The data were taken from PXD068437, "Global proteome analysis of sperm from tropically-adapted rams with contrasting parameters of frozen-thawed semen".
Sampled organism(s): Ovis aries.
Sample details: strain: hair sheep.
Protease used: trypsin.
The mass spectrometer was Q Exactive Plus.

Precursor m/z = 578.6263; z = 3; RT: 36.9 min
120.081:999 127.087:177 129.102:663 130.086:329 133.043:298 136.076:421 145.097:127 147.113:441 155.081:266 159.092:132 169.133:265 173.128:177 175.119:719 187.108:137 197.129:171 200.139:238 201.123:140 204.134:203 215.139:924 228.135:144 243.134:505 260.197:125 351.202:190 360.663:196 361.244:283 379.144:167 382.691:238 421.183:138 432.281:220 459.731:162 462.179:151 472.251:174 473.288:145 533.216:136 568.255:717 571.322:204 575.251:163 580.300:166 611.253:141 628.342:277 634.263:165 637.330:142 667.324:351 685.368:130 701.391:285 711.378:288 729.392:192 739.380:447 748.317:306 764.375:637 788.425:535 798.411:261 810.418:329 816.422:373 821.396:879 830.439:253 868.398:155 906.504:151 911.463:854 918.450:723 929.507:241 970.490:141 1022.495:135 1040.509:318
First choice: SREVVGTSPGPVFMDR (prob. 99%)
PTMs: none
Chemical formula: C74H120N22O24S
Calculated monoisotopic mass: 1732.8567 Da
Mass error: +0.2 ppm
Explained intensity: 43%
Backbone bonds with an ion: 11 of 15
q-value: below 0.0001
Precursor neutral mass: 1732.857 Da
Peak identities: 120.081 immonium F | 175.119 y1 | 351.202 PGPV internal | 382.691 y6++ | 421.183 y3 | 459.731 y8++ | 472.251 b4 | 568.255 y4 | 571.322 b5 | 628.342 b6 | 667.324 y5 | 701.391 a7 | 711.378 b7-H2O | 729.392 b7 | 764.375 y6 | 788.425 a8 | 798.411 b8-H2O | 816.422 b8 | 821.396 y7 | 918.450 y8 | 970.490 b10